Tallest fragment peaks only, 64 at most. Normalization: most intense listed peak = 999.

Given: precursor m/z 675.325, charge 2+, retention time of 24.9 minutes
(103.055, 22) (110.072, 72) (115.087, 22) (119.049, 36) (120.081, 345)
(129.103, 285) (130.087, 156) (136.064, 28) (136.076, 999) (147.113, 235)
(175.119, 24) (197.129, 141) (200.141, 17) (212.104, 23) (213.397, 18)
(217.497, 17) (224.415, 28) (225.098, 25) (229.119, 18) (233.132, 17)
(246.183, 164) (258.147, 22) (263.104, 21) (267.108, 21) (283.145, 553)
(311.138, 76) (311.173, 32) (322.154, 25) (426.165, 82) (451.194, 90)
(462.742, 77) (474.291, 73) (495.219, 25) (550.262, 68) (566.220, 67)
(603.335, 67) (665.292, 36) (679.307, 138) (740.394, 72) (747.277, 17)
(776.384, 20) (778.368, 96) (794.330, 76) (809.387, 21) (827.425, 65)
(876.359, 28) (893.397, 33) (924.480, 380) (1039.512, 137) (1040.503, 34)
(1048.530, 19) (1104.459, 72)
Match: YFDPSHEVEVK - confident, 99%
Formula: C62H88N14O20 | Calculated mass: 1348.6299 Da | Explained intensity: 83% | Cleavages seen: 8 of 10 | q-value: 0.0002 | Protein match: Nuclear segregation protein (SMACR_01685, A0A8S9A1Y0) | Residues: 311-321 | Order not shown by the fragments: Y1-F2, V8-E9
Fragment assignments:
ion	m/z
imm(H)	110.072
imm(F)	120.081
y1-H2O	129.103
y1-NH3	130.087
imm(Y)	136.076
y1	147.113
internal SH	225.098
internal EV	229.119
y2	246.183
internal FD	263.104
internal HE	267.108
a2	283.145
b2	311.138
b3	426.165
internal PSHE	451.194
y8++	462.742
y4	474.291
internal HEVE	495.219
internal PSHEV	550.262
y5	603.335
internal PSHEVE	679.307
y6	740.394
y7	827.425
b7	876.359
y8	924.480
y9	1039.512
b9	1104.459

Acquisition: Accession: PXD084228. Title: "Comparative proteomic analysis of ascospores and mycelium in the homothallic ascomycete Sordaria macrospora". Source organism: Sordaria macrospora. For digestion, trypsin was used. The instrument was Q Exactive HF, and the fragmentation method was HCD.